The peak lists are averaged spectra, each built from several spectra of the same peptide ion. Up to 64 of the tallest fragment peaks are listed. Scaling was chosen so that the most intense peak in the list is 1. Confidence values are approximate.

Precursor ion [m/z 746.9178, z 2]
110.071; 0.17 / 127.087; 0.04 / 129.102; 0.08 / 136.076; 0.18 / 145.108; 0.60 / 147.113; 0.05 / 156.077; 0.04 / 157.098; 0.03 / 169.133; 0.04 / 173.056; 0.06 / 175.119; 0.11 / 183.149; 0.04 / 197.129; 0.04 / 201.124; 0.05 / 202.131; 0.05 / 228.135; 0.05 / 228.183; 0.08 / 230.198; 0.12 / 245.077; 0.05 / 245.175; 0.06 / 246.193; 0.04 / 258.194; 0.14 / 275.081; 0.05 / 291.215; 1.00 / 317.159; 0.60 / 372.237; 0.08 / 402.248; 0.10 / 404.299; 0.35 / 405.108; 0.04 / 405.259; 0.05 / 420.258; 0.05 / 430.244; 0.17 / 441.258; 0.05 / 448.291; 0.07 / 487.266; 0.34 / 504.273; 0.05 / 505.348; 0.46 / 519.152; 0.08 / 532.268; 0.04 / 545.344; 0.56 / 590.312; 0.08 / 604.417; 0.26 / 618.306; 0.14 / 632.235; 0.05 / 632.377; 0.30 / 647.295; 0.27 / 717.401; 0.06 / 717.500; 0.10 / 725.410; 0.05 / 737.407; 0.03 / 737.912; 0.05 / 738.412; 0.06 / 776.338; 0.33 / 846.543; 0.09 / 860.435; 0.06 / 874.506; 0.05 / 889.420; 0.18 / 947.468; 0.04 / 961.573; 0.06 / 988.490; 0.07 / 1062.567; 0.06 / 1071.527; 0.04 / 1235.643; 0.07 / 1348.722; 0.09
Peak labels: 291.215 [y1 +K[+144.1021]], 404.299 [y2 +L], 505.348 [y3 +T], 604.417 [y4 +V], 717.500 [y5 +I], 846.543 [y6 +E], 961.573 [y7 +D], 1235.643 [y9 +NC[+57.0215]], 258.194 [b1 +[+144.1021]-I], 372.237 [b2 +N], 532.268 [b3 +C[+57.0215]], 647.295 [b4 +D], 776.338 [b5 +E], 889.420 [b6 +I], 988.490 [b7 +V], 1071.527 [b8-H2O], 230.198 [a1], 504.273 [a3], 737.912 [prec-H2O^2+], 738.412 [prec-NH3^2+], 201.124 [int(VT)], 245.077 [int(DE)], 275.081 [int(NC[+57.0215])], 405.108 [int(C[+57.0215]DE)], 519.152 [int(NC[+57.0215]DE)], 145.108 [intact tag]
Potential peptides:
1. [+144.1021]-INC[+57.0215]DEIVTLK[+144.1021] [near certain]
Modifications: an iTRAQ 4-plex tag on the N-terminus, carbamidomethylation on C3 and an iTRAQ 4-plex tag on K10 | Elemental formula: C59[13C]6H113N15[15N]2O20S | Calculated mass: 1491.8211 Da | Backbone bonds with an ion: 9 of 9 | Stretches of unproven order: none

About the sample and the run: Sample species: Plasmodium falciparum. MS/MS fragmentation: HCD.